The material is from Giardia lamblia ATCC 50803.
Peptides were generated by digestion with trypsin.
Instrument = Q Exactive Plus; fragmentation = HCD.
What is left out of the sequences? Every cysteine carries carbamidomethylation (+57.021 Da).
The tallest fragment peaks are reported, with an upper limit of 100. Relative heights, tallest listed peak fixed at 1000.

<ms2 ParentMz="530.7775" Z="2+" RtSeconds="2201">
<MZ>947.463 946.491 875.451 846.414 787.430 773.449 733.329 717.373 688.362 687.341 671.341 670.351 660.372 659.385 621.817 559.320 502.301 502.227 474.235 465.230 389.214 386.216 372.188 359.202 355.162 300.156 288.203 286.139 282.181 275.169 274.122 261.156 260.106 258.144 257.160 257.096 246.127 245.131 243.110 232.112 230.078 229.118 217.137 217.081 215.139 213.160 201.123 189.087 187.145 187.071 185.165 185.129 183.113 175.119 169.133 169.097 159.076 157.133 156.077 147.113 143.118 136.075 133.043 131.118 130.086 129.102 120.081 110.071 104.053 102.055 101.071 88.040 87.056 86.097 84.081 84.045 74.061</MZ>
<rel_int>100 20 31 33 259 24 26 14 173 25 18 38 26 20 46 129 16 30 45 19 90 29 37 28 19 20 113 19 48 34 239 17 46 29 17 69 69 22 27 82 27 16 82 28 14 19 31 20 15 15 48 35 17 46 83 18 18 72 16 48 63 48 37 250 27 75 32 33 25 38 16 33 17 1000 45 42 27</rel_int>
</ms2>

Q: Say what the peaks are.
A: 147.113 (y1) | 275.169 (y2) | 389.214 (y3) | 502.301 (y4) | 559.320 (y5) | 688.362 (y6) | 787.430 (y7) | 947.463 (y8) | 474.235 (y8++) | 274.122 (b2) | 129.102 (y1-H2O) | 130.086 (y1-NH3) | 257.160 (y2-H2O) | 258.144 (y2-NH3) | 372.188 (y3-NH3) | 670.351 (y6-H2O) | 671.341 (y6-NH3) | 465.230 (y8-H2O++) | 246.127 (a2) | 159.076 (int. EG-CO) | 187.071 (int. EG) | 201.123 (int. VE-CO) | 229.118 (int. VE) | 232.112 (int. CV-CO) | 243.110 (int. NQ) | 260.106 (int. CV) | 286.139 (int. VEG) | 300.156 (int. EGI) | 84.045 (imm. E-H2O) | 84.081 (imm. K-NH3) | 86.097 (imm. L/I) | 87.056 (imm. N) | 101.071 (imm. Q) | 102.055 (imm. E) | 133.043 (imm. C(cam))

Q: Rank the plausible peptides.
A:
1. ICVEGINQK	0.99

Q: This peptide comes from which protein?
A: Ribosomal protein L26 (GL50803_0015046, A8BFT3, Giardia intestinalis), residues 78 to 86.